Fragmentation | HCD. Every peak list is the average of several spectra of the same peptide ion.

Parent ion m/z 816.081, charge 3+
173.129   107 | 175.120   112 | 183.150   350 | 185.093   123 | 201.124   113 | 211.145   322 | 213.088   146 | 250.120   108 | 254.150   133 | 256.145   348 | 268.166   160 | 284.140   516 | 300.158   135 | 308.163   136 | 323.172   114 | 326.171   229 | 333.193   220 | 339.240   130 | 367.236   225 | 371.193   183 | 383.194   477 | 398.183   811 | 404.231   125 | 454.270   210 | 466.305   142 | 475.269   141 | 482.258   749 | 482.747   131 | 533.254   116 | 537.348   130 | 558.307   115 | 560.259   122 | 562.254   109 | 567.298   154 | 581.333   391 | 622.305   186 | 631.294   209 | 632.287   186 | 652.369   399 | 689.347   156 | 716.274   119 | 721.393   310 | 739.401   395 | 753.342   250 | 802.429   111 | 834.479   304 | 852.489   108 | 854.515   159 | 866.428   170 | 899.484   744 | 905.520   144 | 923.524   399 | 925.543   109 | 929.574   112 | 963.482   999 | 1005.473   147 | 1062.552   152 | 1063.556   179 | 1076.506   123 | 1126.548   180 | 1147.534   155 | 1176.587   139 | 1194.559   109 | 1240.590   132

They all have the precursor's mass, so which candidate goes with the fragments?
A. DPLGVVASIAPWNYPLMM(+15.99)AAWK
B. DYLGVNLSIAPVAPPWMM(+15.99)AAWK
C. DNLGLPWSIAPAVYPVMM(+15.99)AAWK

Answer: A

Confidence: 95%
Explained peaks: 333.19 y2 +WK | 404.23 y3 +A | 475.27 y4 +A | 622.31 y5 +M(+15.99) | 753.34 y6 +M | 866.43 y7 +L | 963.48 y8 +P | 1126.55 y9 +Y | 1240.59 y10 +N | 213.09 b2 +DP | 326.17 b3 +L | 383.19 b4 +G | 482.26 b5 +V | 581.33 b6 +V | 652.37 b7 +A | 739.40 b8 +S | 852.49 b9 +I | 923.52 b10 +A | 558.31 y5-CH4SO | 689.35 y6-CH4SO | 802.43 y7-CH4SO | 899.48 y8-CH4SO | 1062.55 y9-CH4SO | 1176.59 y10-CH4SO | 308.16 b3-H2O | 721.39 b8-H2O | 834.48 b9-H2O | 905.52 b10-H2O | 185.09 a2 | 454.27 a5 | 173.13 internal-SI-CO | 183.15 internal-PL-CO | 201.12 internal-SI | 211.15 internal-PL | 256.15 internal-PW-CO | 268.17 internal-PLG | 284.14 internal-PW | 367.24 internal-PLGV | 398.18 internal-PWN | 466.31 internal-PLGVV | 537.35 internal-PLGVVA | 560.26 internal-PLMM(+15.99)A | 631.29 internal-PLMM(+15.99)AA | 1063.56 y9-CH4SO isotope